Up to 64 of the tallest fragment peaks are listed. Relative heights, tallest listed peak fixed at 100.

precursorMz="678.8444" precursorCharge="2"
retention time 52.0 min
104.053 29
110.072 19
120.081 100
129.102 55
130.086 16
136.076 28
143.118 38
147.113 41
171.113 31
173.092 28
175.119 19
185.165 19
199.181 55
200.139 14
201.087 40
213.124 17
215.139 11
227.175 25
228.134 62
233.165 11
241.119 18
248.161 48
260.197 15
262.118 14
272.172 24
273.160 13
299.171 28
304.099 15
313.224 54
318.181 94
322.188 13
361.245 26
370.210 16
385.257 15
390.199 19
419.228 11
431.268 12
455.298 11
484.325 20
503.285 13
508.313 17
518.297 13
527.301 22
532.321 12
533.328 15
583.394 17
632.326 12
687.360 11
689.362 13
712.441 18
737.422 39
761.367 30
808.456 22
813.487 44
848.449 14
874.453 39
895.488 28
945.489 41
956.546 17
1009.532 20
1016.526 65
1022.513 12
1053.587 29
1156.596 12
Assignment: AEFNSAGFSSVLK (confident, 99%)
Modified residues: none | Matched intensity: 25% | Bonds covered: 8 of 12 | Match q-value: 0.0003 | Stretches of unproven order: A1-E2, G7-F8, S9-V11
Peak assignments: 147.11 (y1+), 260.20 (y2+), 533.33 (y5+), 737.42 (y7+), 808.46 (y8+), 895.49 (y9+), 1009.53 (y10+), 1156.60 (y11+), 201.09 (b2+), 129.10 (y1-H2O+), 130.09 (y1-NH3+), 173.09 (a2+), 120.08 (imm F)

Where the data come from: Sample species: Maribacter sp. MAR_2009_72. Recorded for this sample: strain: MAR_2009_72 (DSM 29384); material: cells; medium: HaHa_100V with 0.3 g/L casamino acids; treatment: galactose; dose: 2 g/L; time: harvest at OD600 0.25. Peptides were generated by digestion with trypsin. Run on Q Exactive HF, fragmented with HCD.